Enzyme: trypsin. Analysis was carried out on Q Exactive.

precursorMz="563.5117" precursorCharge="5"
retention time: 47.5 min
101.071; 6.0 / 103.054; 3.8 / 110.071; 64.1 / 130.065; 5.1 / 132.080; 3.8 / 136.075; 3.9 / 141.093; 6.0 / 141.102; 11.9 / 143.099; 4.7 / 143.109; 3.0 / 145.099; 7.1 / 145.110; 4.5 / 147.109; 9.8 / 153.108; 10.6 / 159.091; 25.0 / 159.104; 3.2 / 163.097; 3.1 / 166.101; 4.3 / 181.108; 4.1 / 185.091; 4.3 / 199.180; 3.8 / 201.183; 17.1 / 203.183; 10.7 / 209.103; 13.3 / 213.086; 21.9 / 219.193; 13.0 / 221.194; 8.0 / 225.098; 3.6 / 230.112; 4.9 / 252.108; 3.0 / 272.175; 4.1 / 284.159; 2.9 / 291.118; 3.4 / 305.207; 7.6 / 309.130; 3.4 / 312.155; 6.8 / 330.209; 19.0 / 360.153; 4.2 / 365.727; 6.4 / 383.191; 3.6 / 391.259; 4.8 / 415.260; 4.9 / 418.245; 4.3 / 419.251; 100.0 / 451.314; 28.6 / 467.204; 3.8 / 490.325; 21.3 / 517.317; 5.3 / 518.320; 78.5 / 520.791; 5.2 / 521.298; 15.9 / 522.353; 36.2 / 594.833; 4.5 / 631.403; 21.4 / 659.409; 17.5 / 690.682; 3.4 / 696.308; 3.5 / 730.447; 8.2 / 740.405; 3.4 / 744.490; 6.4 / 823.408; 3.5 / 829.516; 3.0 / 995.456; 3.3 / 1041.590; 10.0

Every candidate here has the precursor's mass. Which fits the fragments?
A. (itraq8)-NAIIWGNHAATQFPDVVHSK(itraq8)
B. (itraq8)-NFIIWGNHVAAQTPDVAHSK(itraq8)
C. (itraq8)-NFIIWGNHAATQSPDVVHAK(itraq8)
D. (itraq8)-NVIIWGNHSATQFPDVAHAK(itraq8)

It's D: (itraq8)-NVIIWGNHSATQFPDVAHAK(itraq8).

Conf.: very strong
Annotated peaks:
101.071 immonium Q
110.071 immonium H
159.091 immonium W
181.108 int(AH-CO)
185.091 int(PD-CO)
209.103 int(AH)
213.086 int(PD)
225.098 int(HS)
230.112 int(TQ)
252.108 int(NH)
309.130 int(GNH)
312.155 int(PDV)
330.209 y3++
360.153 int(FPD)
365.727 y4++
383.191 int(PDVA)
391.259 a1
415.260 y5++
419.251 b1
451.314 y1
490.325 a2
518.320 b2
521.298 y7++
522.353 y2
594.833 y8++
631.403 b3
659.409 y3
690.682 y16+++
730.447 y4
740.405 b11-H2O++
744.490 b4
829.516 y5
1041.590 y7